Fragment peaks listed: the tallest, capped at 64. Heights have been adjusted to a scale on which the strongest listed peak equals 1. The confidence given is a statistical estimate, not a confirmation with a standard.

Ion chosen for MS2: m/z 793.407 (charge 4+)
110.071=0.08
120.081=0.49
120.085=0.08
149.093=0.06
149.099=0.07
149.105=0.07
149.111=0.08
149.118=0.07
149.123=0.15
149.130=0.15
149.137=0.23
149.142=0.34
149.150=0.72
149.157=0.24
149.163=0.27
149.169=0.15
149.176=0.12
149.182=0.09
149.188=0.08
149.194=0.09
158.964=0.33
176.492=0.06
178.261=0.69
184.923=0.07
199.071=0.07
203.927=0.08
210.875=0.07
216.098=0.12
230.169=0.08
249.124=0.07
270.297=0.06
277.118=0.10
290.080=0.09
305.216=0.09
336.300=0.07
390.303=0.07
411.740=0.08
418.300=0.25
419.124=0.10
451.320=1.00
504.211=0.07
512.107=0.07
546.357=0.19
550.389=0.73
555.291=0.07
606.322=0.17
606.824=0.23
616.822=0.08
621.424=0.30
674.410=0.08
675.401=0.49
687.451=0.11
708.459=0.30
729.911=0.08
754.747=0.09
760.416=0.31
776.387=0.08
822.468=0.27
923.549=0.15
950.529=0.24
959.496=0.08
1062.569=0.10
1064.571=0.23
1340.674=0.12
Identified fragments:
451.32 y1
550.39 y2
621.42 y3
708.46 y4
923.55 y6
418.30 b1
546.36 b2
675.40 b3
822.47 b4
950.53 b5
1064.57 b6
1340.67 b8
390.30 a1
216.10 internal-SQ
249.12 internal-TF
277.12 internal-EF
290.08 internal-EC(+57.02)
419.12 internal-EEC(+57.02)
120.08 immonium F
305.22 cleaved tag
ID: (+304.21)-LQEFQNFEQTFEEC(+57.02)ISQSAVK(+304.21)
Probability: 99%
Elemental formula: C128[13C]14H218N30[15N]4O45S
Calculated mass: 3169.5887 Da
Bond coverage: 12 of 20
Measured neutral mass: 3169.599 Da
Residues the ladder does not order: F7-E8, Q9-I15, S16-Q17

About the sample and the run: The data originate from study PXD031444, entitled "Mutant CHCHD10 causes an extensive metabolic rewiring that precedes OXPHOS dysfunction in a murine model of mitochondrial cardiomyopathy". Species sampled: Mus musculus. Experimental condition: material: heart. enzyme=trypsin. Acquired on Orbitrap Fusion Lumos with HCD.